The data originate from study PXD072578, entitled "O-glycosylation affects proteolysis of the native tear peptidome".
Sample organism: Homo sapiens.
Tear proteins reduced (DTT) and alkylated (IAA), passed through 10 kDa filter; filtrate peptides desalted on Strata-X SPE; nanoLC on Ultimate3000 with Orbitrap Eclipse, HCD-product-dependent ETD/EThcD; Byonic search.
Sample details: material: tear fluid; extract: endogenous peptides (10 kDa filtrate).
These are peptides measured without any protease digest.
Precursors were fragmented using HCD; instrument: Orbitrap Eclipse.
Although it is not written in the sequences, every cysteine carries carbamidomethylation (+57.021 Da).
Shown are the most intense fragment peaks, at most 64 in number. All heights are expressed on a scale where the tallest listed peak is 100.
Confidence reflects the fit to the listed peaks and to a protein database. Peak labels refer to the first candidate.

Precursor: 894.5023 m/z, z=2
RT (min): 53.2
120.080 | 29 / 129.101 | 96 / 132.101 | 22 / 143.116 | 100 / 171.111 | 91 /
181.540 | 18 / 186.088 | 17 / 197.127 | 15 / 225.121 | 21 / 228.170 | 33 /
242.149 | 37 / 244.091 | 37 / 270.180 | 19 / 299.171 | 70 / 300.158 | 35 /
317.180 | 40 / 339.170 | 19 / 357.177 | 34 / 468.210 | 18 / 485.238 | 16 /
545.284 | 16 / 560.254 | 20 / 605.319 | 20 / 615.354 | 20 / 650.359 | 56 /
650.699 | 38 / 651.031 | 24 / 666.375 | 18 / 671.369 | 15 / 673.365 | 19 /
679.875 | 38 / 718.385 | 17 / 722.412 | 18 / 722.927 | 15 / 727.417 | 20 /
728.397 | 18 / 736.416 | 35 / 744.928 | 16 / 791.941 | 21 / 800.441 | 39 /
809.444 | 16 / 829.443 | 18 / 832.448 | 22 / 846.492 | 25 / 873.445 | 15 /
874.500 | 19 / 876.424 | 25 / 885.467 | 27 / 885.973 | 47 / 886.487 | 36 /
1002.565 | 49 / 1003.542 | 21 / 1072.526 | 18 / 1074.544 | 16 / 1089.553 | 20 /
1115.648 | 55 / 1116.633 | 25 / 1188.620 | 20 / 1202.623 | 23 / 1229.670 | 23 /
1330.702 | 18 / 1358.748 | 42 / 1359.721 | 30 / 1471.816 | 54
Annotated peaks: 143.116 [a2], 171.111 [b2], 299.171 [y3-H2O], 1115.648 [b11], 1471.816 [b14], 1002.565 [b10], 885.973 [prec-NH3++], 1358.748 [b13], 317.180 [y3], 800.441 [b15++], 679.875 [b13++], 242.149 [int. QL], 244.091 [int. NE], 300.158 [y3-NH3], 736.416 [b14++], 357.177 [int. LNE], 228.170 [int. VK], 120.080 [imm. F], 132.101 [y1], 791.941 [b15-NH3++], 615.354 [b12++], 727.417 [b14-H2O++], 874.500 [b9], 270.180 [b3], 186.088 [int. QG], 809.444 [y15++], 671.369 [b13-NH3++]
Best match: AVVKKGGSFQLNELQGL [99%]
Modifications: none | Formula: C80H134N22O24 | Monoisotopic mass: 1786.9941 Da | Intensity explained: 54% | Backbone bonds with an ion: 10 of 16 | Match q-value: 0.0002 | From protein: Lactotransferrin (LTF, P02788) | Species: Homo sapiens